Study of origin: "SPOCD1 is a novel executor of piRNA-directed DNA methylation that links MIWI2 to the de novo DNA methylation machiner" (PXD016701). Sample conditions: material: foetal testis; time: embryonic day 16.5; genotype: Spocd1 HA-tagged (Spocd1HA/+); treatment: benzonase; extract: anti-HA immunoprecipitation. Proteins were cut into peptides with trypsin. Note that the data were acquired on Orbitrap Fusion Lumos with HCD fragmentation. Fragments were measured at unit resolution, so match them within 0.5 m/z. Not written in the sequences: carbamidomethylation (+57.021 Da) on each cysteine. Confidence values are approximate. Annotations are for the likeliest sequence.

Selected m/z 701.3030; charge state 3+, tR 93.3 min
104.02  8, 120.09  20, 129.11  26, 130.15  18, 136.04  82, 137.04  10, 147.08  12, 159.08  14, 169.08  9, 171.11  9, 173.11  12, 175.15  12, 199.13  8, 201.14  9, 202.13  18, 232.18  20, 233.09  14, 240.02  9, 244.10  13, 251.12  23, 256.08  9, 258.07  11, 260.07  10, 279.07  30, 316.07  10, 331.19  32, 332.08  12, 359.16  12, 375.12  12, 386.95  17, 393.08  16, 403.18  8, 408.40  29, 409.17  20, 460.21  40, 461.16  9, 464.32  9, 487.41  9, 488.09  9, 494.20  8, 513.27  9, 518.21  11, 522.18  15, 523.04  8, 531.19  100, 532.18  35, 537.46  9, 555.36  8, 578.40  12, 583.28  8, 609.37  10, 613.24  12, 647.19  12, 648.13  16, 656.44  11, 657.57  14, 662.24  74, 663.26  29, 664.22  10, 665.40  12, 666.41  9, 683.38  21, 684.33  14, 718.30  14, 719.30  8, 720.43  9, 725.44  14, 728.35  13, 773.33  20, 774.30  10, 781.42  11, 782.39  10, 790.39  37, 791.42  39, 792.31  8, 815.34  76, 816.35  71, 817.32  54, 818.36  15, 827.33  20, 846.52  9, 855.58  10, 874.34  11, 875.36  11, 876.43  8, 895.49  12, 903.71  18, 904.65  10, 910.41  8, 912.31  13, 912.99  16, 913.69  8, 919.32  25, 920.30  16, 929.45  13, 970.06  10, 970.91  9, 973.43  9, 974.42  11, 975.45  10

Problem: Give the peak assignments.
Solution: immonium M = 104.02, immonium Y = 136.04, immonium W = 159.08, y_1 = 175.15, y_2 = 232.18, a_2 = 251.12, b_2 = 279.07, y_3 = 331.19, b_3-H2O = 375.12, b_3 = 393.08, y_4 = 460.21, y_4 isotope = 461.16, y_5-H2O = 513.27, b_4 = 522.18, y_5 = 531.19, y_5 isotope = 532.18, y_6 = 662.24, y_6 isotope = 663.26, y_12++ = 725.44, y_7-NH3 = 773.33, y_7-NH3 isotope = 774.30, y_7 = 790.39, y_14++ = 855.58, y_8 = 919.32, y_8 isotope = 920.30, y_16++ = 970.06

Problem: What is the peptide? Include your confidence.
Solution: YDNEMKSWEEQMAEVGR - 99%